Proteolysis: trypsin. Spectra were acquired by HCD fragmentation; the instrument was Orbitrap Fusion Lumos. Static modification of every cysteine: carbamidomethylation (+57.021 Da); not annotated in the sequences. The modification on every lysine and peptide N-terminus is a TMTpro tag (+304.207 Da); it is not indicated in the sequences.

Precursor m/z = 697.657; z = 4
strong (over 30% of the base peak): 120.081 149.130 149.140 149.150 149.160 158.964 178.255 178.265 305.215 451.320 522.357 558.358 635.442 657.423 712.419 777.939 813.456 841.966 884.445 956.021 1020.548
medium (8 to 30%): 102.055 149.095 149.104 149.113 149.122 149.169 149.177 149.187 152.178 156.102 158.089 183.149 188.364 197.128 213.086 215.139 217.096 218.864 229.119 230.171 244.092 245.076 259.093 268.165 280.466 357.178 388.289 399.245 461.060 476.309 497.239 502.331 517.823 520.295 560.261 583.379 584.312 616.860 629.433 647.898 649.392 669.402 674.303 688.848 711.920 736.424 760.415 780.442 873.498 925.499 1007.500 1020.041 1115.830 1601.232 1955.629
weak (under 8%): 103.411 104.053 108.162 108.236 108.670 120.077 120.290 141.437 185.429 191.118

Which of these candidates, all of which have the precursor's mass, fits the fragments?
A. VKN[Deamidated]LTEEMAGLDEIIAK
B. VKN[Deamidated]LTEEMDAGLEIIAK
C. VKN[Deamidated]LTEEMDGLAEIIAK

Answer: A
Matching b and y ions: 12 for A, 10 for B and 10 for C.

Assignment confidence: 98%
Annotated peaks: 102.055 = imm E, 104.053 = imm M, 305.215 = whole tag, 357.178 = int. AGLD, 451.320 = y(1), 476.309 = b(3)++, 522.357 = y(2), 583.379 = b(5)++, 635.442 = y(3), 647.898 = b(6)++, 712.419 = b(7)++, 777.939 = b(8)++, 813.456 = b(9)++, 841.966 = b(10)++, 956.021 = b(12)++, 1020.548 = b(13)++